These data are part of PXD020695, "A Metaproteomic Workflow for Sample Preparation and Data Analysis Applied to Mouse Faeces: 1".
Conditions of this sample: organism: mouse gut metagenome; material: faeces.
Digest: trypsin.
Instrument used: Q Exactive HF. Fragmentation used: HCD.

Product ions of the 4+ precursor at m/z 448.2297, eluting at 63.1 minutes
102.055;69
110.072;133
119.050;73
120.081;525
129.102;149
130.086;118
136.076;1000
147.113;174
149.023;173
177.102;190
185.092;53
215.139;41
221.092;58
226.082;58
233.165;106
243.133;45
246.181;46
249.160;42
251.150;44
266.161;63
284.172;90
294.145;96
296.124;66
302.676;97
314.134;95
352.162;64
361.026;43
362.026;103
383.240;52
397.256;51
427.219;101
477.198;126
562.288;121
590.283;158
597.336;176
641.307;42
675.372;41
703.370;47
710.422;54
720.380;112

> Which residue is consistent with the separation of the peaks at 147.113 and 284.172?
Here the gap is 137.059, a match for histidine (H) with its residue mass of 137.059.

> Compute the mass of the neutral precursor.
The value is 1788.890 Da, the product of (m/z − 1.00728) and 4.

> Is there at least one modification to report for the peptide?
No reportable modification.

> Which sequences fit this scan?
LPSEYIYGFGEHIHK
Assignment confidence: very high
Other contenders: none

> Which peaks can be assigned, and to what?
147.113 -> y(1), 284.172 -> y(2), 397.256 -> y(3), 720.380 -> y(6), 427.219 -> b(4), 590.283 -> b(5), 703.370 -> b(6), 129.102 -> y(1)-H2O, 130.086 -> y(1)-NH3, 266.161 -> y(2)-H2O, 562.288 -> a(5), 675.372 -> a(6), 185.092 -> int PS, 221.092 -> int YG, 251.150 -> int HI, 296.124 -> int PSE-H2O, 314.134 -> int PSE, 477.198 -> int PSEY, 102.055 -> Imm-E, 110.072 -> Imm-H, 120.081 -> Imm-F, 136.076 -> Imm-Y